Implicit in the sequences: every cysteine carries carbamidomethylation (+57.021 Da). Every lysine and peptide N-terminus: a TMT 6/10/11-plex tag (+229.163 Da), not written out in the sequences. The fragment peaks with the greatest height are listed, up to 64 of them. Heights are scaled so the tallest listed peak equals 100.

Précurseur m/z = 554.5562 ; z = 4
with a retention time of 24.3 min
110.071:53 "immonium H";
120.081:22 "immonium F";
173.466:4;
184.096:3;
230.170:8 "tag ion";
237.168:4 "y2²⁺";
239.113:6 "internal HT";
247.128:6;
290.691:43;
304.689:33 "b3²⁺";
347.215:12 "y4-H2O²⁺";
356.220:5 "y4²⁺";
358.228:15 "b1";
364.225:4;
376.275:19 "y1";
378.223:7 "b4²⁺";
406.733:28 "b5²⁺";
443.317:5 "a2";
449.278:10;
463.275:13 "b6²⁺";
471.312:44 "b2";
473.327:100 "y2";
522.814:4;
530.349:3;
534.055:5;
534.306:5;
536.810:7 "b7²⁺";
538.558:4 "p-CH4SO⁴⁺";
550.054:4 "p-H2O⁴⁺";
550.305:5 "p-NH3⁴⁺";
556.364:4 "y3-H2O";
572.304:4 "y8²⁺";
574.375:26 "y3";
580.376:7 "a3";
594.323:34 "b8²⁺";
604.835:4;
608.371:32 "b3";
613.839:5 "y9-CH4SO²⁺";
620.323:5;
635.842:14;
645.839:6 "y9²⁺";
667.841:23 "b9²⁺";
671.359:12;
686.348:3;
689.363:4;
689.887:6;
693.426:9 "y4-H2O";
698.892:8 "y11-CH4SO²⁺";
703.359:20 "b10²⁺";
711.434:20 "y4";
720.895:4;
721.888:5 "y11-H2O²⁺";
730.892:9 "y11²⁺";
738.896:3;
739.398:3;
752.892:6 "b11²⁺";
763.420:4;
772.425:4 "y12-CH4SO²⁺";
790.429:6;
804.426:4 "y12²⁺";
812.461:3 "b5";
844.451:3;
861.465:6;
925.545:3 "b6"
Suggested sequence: QLHFGLFDM(ox)AVHTPK
Reliability: 99%
Theoretical neutral mass: 2214.2025 Da
Precursor error: -3.1 ppm
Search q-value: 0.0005
Species: Chaetomium thermophilum
Neutral mass: 2214.196 Da
Stretches of unproven order: none

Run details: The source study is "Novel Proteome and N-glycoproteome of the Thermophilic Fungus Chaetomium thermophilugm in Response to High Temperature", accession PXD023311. The origin of the sample is Thermochaetoides thermophila. Recorded for this sample: strain: CGMCC 3.17990; material: mycelium; medium: CCM medium; time: 3 days growth; temperature: 30, 50 and 55 °C mixed in one TMT set; fraction: 5. Cleaved with trypsin. MS instrument: Q Exactive Plus | fragmentation: HCD.